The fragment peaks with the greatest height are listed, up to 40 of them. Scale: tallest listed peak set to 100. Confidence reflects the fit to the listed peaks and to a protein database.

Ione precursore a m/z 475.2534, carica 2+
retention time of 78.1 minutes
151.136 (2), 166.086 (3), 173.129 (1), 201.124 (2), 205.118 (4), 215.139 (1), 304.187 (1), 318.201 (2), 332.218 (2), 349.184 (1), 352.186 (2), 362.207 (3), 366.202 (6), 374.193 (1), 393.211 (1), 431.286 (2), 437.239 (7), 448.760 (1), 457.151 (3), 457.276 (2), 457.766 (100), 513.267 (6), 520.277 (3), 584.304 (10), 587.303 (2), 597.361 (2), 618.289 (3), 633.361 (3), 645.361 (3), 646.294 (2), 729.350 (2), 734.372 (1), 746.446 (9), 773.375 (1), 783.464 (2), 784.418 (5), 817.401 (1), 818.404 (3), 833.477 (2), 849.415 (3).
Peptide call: GPKETASIF, probability 75%; alternatively LSTPNALSF, probability 10%
Neutral mass: 948.492 Da
What each peak is for the leading candidate: 584.304 -> b6, 437.239 -> y4, 513.267 -> b5, 366.202 -> y3, 784.418 -> b8, 166.086 -> y1, 520.277 -> y5-H2O

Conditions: Source organism: Homo sapiens. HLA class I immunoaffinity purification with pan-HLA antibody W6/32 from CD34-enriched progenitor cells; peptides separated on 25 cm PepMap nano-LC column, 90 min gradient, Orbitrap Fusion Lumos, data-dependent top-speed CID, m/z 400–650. No protease was used to prepare these peptides. MS2 fragmentation method: CID.